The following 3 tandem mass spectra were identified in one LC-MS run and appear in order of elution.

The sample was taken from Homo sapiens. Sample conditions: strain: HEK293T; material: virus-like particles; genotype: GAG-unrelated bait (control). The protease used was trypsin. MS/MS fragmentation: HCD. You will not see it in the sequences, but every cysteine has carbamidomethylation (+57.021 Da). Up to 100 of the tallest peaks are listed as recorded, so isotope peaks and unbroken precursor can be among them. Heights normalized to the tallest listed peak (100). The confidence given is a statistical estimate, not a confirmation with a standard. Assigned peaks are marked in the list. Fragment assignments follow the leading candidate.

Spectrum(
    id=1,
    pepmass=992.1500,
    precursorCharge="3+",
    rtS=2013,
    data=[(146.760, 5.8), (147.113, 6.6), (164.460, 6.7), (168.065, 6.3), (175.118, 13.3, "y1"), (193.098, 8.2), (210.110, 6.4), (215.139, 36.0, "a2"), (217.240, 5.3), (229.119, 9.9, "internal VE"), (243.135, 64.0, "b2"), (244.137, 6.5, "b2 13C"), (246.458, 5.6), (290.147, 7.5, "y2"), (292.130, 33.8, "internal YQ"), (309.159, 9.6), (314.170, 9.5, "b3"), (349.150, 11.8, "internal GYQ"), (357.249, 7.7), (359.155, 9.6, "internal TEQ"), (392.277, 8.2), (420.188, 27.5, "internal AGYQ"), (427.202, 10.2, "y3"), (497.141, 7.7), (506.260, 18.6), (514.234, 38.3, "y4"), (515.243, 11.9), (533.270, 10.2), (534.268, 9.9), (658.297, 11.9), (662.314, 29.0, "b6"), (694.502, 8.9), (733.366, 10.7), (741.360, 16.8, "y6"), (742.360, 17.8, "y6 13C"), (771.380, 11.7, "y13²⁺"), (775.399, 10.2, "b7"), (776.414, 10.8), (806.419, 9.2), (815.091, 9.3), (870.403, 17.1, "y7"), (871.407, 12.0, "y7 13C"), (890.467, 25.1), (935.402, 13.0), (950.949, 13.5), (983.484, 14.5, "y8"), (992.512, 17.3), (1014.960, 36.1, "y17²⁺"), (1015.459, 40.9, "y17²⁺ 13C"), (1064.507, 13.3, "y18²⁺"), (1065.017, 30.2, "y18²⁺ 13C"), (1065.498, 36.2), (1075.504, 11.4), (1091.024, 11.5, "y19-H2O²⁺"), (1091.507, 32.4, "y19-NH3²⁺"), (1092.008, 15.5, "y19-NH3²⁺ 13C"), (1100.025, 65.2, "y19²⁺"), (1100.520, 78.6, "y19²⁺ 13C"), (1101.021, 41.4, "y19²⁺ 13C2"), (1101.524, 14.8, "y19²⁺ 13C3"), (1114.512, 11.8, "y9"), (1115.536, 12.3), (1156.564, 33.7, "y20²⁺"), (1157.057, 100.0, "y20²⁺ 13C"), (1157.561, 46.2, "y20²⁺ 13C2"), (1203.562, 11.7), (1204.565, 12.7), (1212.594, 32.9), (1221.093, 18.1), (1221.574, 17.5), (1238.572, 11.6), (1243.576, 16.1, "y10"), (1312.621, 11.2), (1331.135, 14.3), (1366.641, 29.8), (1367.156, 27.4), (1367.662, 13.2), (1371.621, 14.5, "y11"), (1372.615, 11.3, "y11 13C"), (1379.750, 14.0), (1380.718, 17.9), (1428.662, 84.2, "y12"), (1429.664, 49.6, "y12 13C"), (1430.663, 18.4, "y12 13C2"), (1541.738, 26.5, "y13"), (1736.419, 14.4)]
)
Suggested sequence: LEAGYQIAVETEQIGQEMLENLSHDR picked at isotope +1
Confidence in the match: 90%

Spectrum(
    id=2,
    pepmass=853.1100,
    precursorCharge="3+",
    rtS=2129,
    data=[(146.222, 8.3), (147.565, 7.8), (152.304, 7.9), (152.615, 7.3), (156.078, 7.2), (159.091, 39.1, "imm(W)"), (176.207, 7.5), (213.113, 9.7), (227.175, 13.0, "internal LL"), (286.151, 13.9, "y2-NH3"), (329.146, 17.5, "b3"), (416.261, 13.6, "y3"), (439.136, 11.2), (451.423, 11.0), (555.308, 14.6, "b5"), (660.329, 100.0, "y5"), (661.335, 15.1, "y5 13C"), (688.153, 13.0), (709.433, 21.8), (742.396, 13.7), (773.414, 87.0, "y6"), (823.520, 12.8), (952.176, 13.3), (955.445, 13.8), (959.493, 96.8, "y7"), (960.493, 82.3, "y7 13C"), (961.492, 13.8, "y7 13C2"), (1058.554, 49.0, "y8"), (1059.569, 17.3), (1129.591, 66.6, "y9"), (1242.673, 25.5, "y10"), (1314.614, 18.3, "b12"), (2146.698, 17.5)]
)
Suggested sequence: VNDLLWNADSSVLAVWLEDLQR picked at isotope +1
Confidence in the match: 90%

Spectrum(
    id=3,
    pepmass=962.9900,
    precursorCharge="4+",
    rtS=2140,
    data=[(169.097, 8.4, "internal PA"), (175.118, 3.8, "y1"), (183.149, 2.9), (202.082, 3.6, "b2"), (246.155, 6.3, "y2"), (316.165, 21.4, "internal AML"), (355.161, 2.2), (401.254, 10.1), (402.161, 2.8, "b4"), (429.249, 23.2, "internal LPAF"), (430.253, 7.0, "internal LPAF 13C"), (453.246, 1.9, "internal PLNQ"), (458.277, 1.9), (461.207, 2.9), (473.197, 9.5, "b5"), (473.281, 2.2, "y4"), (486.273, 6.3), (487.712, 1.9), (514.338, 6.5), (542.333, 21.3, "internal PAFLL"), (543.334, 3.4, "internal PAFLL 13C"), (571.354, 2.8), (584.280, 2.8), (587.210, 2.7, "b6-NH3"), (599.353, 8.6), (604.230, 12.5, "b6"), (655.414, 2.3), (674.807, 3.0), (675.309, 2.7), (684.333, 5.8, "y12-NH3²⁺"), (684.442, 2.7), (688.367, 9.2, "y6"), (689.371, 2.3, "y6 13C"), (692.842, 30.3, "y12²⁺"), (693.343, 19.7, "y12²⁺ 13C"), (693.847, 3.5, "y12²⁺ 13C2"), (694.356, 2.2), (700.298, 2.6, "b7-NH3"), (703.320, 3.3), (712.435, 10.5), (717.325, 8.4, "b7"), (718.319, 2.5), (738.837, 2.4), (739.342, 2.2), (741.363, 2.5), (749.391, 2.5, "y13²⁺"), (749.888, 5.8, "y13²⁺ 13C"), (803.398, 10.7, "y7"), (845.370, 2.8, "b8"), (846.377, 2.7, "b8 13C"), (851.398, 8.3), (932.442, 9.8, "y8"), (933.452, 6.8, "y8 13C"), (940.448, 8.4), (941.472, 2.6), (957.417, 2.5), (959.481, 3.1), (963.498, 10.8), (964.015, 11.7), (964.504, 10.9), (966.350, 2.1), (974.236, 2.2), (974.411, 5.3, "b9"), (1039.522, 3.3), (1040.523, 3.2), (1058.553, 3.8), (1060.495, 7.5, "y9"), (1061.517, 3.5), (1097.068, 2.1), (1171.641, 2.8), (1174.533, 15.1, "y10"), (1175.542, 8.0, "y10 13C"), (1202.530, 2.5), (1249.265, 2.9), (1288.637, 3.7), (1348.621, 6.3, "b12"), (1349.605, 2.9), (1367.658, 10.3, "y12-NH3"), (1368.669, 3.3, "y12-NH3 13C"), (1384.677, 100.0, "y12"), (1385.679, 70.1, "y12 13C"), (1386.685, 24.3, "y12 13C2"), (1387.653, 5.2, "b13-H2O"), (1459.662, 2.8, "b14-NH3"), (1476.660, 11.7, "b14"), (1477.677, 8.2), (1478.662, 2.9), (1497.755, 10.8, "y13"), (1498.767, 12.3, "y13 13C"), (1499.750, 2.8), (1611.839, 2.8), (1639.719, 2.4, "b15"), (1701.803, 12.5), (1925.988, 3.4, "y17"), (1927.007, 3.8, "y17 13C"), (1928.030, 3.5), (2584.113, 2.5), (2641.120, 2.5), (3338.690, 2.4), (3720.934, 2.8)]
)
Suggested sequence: NSEAAMLQELNFGAYLGLPAFLLPLNQEDNTNLAR picked at isotope +1
Confidence in the match: 90%